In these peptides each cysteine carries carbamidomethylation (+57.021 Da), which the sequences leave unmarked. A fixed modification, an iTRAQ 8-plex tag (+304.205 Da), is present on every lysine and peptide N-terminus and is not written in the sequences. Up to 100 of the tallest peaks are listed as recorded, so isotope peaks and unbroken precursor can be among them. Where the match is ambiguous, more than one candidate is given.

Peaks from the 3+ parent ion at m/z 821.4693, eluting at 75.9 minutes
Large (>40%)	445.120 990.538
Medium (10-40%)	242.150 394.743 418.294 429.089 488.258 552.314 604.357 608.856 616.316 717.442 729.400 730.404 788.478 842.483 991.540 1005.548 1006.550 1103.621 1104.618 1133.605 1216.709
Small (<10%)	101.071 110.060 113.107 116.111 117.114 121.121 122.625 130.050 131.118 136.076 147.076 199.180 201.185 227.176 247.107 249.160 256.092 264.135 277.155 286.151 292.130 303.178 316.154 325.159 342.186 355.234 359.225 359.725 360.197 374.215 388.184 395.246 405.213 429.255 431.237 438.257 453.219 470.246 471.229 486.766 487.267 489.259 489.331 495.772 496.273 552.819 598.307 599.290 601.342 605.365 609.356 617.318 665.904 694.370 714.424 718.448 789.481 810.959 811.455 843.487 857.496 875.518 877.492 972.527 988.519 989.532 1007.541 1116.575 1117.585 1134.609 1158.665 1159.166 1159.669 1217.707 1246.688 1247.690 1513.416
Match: LADLASDLLLQYLLQGGARQ - 99%
Modifications: only the fixed ones | Formula: C103[13C]7H184N29[15N]O33 | Theoretical neutral mass: 2461.3847 Da | Cleavages seen: 19 of 19 | Protein match: Neurosecretory protein VGF (Vgf, P20156) | Termini: one end was not made by the enzyme | Stretches of unproven order: none
Annotation:
* 101.071 = imm(Q)
* 113.107 = tag reporter
* 116.111 = tag reporter
* 117.114 = tag reporter
* 121.121 = tag reporter
* 130.050 = y_1-NH3
* 136.076 = imm(Y)
* 147.076 = y_1
* 199.180 = internal LL-CO
* 227.176 = internal LL
* 242.150 = internal LQ
* 249.160 = internal YL-CO
* 264.135 = internal QY-CO
* 277.155 = internal YL
* 286.151 = y_2-NH3
* 292.130 = internal QY
* 303.178 = y_2
* 316.154 = internal SDL
* 342.186 = internal GGAR
* 355.234 = internal LLQ
* 374.215 = y_3
* 405.213 = internal LQY
* 418.294 = b_1
* 431.237 = y_4
* 471.229 = y_5-NH3
* 488.258 = y_5
* 489.259 = y_5 iso1
* 489.331 = b_2
* 599.290 = y_6-NH3
* 604.357 = b_3
* 605.365 = b_3 iso1
* 616.316 = y_6
* 617.318 = y_6 iso1
* 717.442 = b_4
* 718.448 = b_4 iso1
* 729.400 = y_7
* 730.404 = y_7 iso1
* 788.478 = b_5
* 789.481 = b_5 iso1
* 842.483 = y_8
* 843.487 = y_8 iso1
* 857.496 = b_6-H2O
* 875.518 = b_6
* 972.527 = b_7-H2O
* 988.519 = y_9-NH3
* 990.538 = b_7
* 991.540 = b_7 iso1
* 1005.548 = y_9
* 1006.550 = y_9 iso1
* 1007.541 = y_9 iso2
* 1103.621 = b_8
* 1104.618 = b_8 iso1
* 1116.575 = y_10-NH3
* 1117.585 = y_10-NH3 iso1
* 1133.605 = y_10
* 1134.609 = y_10 iso1
* 1158.665 = b_19²⁺
* 1159.166 = b_19²⁺ iso1
* 1159.669 = b_19²⁺ iso2
* 1216.709 = b_9
* 1217.707 = b_9 iso1
* 1246.688 = y_11
* 1247.690 = y_11 iso1

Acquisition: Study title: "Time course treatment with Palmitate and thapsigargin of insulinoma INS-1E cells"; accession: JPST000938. This sample is of Rattus rattus origin. Conditions of this sample: material: INS-1E insulinoma cells; strain: INS-1E. The peptides result from digestion with trypsin. Precursors were fragmented using HCD; instrument: LTQ Orbitrap Velos.